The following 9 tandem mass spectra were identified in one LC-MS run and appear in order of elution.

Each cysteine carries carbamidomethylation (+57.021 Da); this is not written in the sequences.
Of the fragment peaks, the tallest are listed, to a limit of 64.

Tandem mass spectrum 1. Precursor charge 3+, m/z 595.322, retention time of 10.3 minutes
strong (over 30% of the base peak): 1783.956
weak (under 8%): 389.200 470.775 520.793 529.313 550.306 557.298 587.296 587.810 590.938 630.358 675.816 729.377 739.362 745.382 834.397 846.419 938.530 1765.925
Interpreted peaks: [(1783.956, "parent"), (846.419, "y(7)"), (938.530, "b(9)"), (529.313, "y(4)"), (745.382, "y(6)"), (557.298, "y(10)^2"), (630.358, "y(5)")]
Peptide: KGEKDLPGLTDTEKPR (prob. 0.90)
Cleavages seen: 5 of 15

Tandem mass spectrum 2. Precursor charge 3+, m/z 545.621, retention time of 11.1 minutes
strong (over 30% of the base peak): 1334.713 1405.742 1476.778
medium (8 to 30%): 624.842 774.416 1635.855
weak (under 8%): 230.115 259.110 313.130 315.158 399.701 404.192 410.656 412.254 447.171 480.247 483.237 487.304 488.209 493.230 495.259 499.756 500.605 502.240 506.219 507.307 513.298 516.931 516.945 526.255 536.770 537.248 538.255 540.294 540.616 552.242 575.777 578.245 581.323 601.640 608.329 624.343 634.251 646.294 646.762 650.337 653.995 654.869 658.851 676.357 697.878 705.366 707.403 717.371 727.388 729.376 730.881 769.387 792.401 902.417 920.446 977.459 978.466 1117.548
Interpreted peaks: [(1476.778, "y(14)"), (1334.713, "y(12)"), (1405.742, "y(13)"), (774.416, "y(15)^2"), (624.343, "y(11)^2"), (658.851, "y(12)-18^2"), (230.115, "b(3)"), (507.307, "y(9)^2"), (502.240, "b(11)-18^2"), (730.881, "b(15)^2")]
Peptide: SAAASSM[Oxidation]SALKQPTIR (prob. 0.90)
Cleavages seen: 7 of 15

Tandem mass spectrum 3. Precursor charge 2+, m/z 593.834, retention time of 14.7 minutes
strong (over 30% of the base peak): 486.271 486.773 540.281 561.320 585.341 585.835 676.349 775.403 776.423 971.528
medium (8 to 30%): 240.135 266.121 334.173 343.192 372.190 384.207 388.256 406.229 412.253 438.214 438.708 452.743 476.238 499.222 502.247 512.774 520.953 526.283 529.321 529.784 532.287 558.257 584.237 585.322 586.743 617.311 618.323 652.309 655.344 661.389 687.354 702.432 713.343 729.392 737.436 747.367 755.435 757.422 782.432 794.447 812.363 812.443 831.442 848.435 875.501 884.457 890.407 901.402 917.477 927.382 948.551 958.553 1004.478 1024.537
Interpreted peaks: [(971.528, "y(9)"), (775.403, "y(7)"), (676.349, "y(6)"), (561.320, "y(5)"), (486.271, "y(9)^2"), (529.784, "y(10)^2"), (412.253, "b(4)"), (782.432, "b(8)"), (585.322, "parent-17^2")]
Peptide: KSPVVDGVVMR (prob. 0.99)
Cleavages seen: 6 of 10

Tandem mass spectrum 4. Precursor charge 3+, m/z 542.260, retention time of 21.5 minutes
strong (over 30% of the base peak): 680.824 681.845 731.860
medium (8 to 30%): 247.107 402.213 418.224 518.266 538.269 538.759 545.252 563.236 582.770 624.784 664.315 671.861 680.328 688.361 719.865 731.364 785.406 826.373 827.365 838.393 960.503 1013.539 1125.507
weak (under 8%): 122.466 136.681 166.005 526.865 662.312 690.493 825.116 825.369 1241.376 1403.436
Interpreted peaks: [(680.824, "y(12)^2"), (563.236, "y(5)"), (731.364, "y(13)^2"), (538.269, "y(9)^2"), (247.107, "b(2)-18"), (662.312, "y(6)"), (825.369, "y(7)")]
Peptide: YTIGDIHYVADSDR (prob. 0.90)
Cleavages seen: 6 of 13

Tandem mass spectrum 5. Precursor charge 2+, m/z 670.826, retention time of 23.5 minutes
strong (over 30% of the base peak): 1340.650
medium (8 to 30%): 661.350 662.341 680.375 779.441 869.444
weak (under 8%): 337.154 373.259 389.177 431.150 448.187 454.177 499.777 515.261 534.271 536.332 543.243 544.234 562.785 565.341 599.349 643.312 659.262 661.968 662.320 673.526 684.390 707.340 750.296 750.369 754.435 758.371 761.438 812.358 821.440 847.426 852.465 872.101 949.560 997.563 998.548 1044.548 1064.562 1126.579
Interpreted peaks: [(869.444, "y(7)"), (373.259, "y(3)"), (754.435, "y(6)"), (662.320, "parent-17^2"), (536.332, "y(4)"), (997.563, "y(8)"), (1126.579, "y(9)")]
Peptide: [Acetyl]-GDEKDAFYVVR (prob. 0.90)
Cleavages seen: 6 of 10

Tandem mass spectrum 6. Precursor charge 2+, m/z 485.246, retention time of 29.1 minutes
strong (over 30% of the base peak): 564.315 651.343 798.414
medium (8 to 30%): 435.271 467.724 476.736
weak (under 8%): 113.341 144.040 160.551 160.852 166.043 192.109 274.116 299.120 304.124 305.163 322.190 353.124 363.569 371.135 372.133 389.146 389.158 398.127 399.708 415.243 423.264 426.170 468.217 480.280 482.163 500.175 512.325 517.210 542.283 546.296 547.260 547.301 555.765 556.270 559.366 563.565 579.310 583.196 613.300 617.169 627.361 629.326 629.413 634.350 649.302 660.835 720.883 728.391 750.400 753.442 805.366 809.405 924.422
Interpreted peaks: [(651.343, "y(5)"), (798.414, "y(6)"), (564.315, "y(4)"), (435.271, "y(3)"), (476.736, "parent-17^2"), (399.708, "y(6)^2"), (517.210, "b(5)-18"), (389.146, "b(4)-17"), (322.190, "y(2)"), (305.163, "y(2)-17"), (546.296, "y(4)-18")]
Peptide: GNFSELFR (prob. 0.99)
Cleavages seen: 5 of 7

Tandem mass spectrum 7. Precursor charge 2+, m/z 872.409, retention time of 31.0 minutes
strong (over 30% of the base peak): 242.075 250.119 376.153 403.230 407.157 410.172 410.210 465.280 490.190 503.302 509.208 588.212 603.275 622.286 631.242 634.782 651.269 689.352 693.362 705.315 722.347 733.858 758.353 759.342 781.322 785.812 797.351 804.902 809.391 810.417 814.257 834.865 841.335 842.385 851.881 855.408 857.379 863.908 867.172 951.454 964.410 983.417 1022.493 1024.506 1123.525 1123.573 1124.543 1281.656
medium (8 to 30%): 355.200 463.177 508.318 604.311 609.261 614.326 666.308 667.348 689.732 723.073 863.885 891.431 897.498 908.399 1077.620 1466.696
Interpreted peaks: [(603.275, "b(5)-18"), (951.454, "y(9)"), (250.119, "a(2)"), (1123.525, "y(11)"), (722.347, "b(6)"), (407.157, "b(3)"), (689.352, "y(7)"), (503.302, "y(5)"), (863.908, "parent-17^2"), (733.858, "y(14)^2"), (705.315, "b(6)-17"), (410.210, "y(8)-17^2"), (1022.493, "y(10)"), (490.190, "b(4)-18"), (1466.696, "y(14)"), (908.399, "b(8)"), (614.326, "y(6)-18")]
Peptide: NYETITADFGESAIGR (prob. 0.99)
Cleavages seen: 8 of 15

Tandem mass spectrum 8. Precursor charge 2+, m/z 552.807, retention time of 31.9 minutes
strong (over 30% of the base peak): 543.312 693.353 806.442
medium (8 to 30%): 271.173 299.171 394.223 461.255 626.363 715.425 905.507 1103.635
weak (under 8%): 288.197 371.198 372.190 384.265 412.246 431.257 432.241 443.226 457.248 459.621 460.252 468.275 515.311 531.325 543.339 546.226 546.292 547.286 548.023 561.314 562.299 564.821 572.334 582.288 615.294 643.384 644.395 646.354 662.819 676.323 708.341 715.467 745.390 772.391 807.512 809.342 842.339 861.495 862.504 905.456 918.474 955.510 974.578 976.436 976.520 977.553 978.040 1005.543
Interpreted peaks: [(693.353, "y(5)"), (806.442, "y(6)"), (905.507, "y(7)"), (299.171, "b(4)"), (271.173, "y(2)-17"), (546.292, "y(4)"), (676.323, "y(5)-17")]
Peptide: GAAVIFEEIR (prob. 0.90)
Cleavages seen: 4 of 9
Probably mixed in: QLFAVLQGAR (2+), giving b(4) 460.252, y(6) 643.384, y(8) 861.495, y(9) 974.578

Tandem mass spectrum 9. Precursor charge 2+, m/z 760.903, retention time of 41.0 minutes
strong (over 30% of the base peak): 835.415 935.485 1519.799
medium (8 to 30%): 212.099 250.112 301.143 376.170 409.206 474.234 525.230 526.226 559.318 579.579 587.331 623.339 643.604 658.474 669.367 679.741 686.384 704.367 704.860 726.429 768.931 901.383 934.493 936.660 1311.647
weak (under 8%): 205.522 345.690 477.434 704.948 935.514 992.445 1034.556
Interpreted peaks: [(835.415, "y(7)"), (474.234, "internal PNYV"), (934.493, "y(8)"), (623.339, "y(5)"), (704.367, "y(12)^2"), (409.206, "y(3)"), (669.367, "b(6)-17"), (686.384, "b(6)")]
Peptide: LPNYVVPDLTDFK (prob. 0.90)
Cleavages seen: 5 of 12

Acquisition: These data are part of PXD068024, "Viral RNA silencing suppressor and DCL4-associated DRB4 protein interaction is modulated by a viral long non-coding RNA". The biological material was derived from Nicotiana benthamiana. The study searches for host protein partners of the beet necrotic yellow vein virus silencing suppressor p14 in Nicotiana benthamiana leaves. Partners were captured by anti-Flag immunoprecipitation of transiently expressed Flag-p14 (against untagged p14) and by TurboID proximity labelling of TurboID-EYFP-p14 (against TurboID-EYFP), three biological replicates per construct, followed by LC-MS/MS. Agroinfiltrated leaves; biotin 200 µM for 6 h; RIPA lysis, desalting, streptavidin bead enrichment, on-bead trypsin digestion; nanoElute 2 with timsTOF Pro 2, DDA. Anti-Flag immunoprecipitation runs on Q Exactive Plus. Proteins were subjected to digestion with trypsin.